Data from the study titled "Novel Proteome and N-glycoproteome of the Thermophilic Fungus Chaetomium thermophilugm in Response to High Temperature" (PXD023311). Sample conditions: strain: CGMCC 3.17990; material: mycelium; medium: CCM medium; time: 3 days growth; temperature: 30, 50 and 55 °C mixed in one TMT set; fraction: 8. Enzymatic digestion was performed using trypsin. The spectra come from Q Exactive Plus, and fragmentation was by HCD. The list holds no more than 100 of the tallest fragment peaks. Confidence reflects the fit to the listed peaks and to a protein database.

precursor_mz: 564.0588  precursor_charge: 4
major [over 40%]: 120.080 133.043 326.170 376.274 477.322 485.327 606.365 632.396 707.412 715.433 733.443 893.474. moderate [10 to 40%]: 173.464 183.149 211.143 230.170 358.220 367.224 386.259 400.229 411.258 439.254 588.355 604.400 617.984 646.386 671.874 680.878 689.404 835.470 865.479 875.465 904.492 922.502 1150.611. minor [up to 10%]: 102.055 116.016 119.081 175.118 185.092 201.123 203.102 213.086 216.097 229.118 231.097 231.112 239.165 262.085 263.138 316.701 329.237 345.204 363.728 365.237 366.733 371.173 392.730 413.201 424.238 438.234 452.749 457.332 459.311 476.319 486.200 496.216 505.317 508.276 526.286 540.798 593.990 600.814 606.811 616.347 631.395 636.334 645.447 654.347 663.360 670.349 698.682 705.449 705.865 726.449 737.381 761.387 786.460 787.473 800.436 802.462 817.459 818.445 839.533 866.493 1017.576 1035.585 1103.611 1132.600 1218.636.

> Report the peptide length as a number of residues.
Its length is 16 residues.

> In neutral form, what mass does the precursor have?
The neutral mass is 2252.206 Da, from (m/z − 1.00728) × 4.

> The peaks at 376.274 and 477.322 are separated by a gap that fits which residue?
Measured gap 101.048 versus residue mass 101.048: a match to threonine (T).

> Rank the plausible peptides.
(+229.16)-VGVFTC(+57.02)PIDISQTETK(+229.16), 99%

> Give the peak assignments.
102.055: imm(E), 120.080: imm(F), 133.043: imm(C(cam)), 183.149: internal PI-CO, 201.123: internal IS, 203.102: internal TE-CO, 211.143: internal PI, 213.086: internal TE-H2O, 216.097: internal SQ, 229.118: internal ID, 230.170: whole tag, 231.097: internal TE, 239.165: y2^2+, 262.085: internal TC(+57.02), 326.170: internal PID, 329.237: b1, 345.204: y4-H2O^2+, 371.173: internal C(+57.02)PI, 376.274: y1, 386.259: b2, 439.254: internal PIDI, 452.749: y6-H2O^2+, 457.332: a3, 459.311: y2-H2O, 477.322: y2, 485.327: b3, 486.200: internal C(+57.02)PID, 526.286: internal PIDIS, 588.355: y3-H2O, 604.400: a4, 606.365: y3, 632.396: b4, 654.347: internal PIDISQ, 671.874: y10-H2O^2+, 680.878: y10^2+, 689.404: y4-H2O, 705.449: a5, 707.412: y4, 715.433: b5-H2O, 733.443: b5, 817.459: y5-H2O, 818.445: y5-NH3, 835.470: y5, 865.479: a6, 875.465: b6-H2O, 893.474: b6, 904.492: y6-H2O, 922.502: y6, 1017.576: y7-H2O, 1035.585: y7, 1103.611: b8, 1132.600: y8-H2O, 1150.611: y8, 1218.636: b9

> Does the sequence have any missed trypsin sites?
None.

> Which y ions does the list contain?
y1, y2, y3, y4, y5, y6, y7, y8 and y10.